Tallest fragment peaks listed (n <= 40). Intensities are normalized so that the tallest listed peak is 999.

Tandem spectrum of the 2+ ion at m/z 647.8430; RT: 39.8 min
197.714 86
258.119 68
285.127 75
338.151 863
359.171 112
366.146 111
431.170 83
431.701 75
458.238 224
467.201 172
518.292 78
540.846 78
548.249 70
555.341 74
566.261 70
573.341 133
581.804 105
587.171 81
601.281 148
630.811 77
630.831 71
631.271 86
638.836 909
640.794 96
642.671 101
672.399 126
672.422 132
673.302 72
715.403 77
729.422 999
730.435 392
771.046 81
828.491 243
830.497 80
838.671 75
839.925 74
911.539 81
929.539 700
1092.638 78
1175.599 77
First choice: W(+15.99)YTVGVAGNAIK
Assignment confidence: toss-up
Alternatives: none close
Neutral mass: 1293.671 Da
Peak identities: 338.151 (a2), 366.146 (b2), 467.201 (b3), 548.249 (b4-H2O), 566.261 (b4), 573.341 (y6), 638.836 (parent-H2O++), 672.399 (y7), 729.422 (y8), 828.491 (y9), 911.539 (y10-H2O), 929.539 (y10)

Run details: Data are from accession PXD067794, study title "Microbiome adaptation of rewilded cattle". The sample originates from Bos taurus. The proteins were cleaved with trypsin. Instrument | timsTOF Pro.